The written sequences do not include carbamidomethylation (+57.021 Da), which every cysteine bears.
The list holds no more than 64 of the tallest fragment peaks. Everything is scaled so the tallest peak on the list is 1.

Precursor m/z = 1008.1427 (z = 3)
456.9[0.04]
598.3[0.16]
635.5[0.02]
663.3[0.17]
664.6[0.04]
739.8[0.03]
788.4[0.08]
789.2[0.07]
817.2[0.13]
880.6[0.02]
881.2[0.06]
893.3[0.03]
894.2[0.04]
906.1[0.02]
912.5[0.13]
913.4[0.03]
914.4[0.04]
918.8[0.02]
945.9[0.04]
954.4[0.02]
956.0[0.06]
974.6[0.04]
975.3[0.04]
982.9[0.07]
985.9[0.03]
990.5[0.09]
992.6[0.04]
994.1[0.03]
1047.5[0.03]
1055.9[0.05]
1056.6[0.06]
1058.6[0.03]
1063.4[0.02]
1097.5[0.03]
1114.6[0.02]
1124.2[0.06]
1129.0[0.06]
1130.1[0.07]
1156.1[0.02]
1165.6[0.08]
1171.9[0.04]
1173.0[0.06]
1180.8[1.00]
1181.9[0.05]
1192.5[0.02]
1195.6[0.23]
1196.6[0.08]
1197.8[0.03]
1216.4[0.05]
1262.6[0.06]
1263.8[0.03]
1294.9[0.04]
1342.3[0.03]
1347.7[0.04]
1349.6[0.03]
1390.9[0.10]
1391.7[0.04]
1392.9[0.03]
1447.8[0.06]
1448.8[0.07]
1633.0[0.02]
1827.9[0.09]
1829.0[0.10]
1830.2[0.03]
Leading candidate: GLPGPP[Oxidation]GAP[Oxidation]GPQGFQGPPGEPGEPGGSGPMGPR (confidence 30%) / GLP[Oxidation]GPPGAP[Oxidation]GPQGFQGPPGEPGEPGGSGPMGPR (confidence 10%)
Fragment assignments, assuming the first: 912.5: y10 | 1195.6: y13 | 598.3: y13^2+ | 739.8: y16^2+ | 788.4: y17^2+ | 817.2: y18^2+ | 1180.8: y25^2+ | 1349.6: y29^2+ | 663.3: b8 | 1058.6: b12 | 1262.6: b14 | 1390.9: b15 | 1447.8: b16 | 1827.9: b20 | 1347.7: b30^2+ | 1097.5: b13-H2O | 913.4: y10 iso1 | 1196.6: y13 iso1 | 1391.7: b15 iso1 | 1829.0: b20 iso1

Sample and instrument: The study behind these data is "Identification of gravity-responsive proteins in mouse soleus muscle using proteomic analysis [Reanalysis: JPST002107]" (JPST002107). Source organism: Mus musculus. The protease here was trypsin. MS used: LTQ Orbitrap Elite. Fragment masses are of low resolution, good to about 0.5 m/z.